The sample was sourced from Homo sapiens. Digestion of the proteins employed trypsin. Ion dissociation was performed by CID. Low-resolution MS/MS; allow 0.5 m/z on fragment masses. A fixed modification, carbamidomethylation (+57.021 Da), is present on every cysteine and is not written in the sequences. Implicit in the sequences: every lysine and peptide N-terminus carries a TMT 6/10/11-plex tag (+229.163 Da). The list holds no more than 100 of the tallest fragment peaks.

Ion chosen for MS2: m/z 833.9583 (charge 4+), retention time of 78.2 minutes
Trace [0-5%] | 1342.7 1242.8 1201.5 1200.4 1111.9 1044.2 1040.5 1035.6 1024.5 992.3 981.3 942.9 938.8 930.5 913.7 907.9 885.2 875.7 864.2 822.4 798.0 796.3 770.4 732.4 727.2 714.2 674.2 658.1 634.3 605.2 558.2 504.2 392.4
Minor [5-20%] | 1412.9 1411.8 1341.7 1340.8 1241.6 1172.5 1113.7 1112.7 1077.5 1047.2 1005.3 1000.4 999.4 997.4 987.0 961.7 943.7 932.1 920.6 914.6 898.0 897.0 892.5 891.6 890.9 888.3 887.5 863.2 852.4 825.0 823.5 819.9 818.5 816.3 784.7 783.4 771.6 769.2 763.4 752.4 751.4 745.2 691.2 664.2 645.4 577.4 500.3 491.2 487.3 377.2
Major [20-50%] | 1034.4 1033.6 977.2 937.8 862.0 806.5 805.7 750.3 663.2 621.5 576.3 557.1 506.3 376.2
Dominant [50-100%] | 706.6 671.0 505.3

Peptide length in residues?
Residue count: 27.

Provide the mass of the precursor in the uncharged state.
Using (m/z − 1.00728) × 4, the mass is 3331.804 Da.

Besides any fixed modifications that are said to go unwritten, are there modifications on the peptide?
Nope.

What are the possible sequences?
#1 DLVLLSEIEVAQANDIISSTEISSAEK [high]

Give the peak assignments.
376.2 [y1], 505.3 [y2], 576.3 [y3], 663.2 [y4], 750.3 [y5], 862.0 [y14++], 961.7 [y16++], 997.4 [y17++], 783.4 [b5], 999.4 [b7], 1112.7 [b8], 1241.6 [b9], 621.5 [b9++], 1340.8 [b10], 671.0 [b10++], 1411.8 [b11], 706.6 [b11++], 920.6 [b15++], 977.2 [b16++], 1033.6 [b17++], 487.3 [y2-H2O], 852.4 [b6-H2O], 377.2 [y1 13C], 506.3 [y2 13C], 577.4 [y3 13C], 664.2 [y4 13C], 751.4 [y5 13C], 1000.4 [b7 13C], 1242.8 [b9 13C], 1341.7 [b10 13C], 1412.9 [b11 13C]

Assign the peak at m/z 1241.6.
The m/z 1241.6 peak is b9, meaning the first 9 residues (DLVLLSEIE), charge 1+.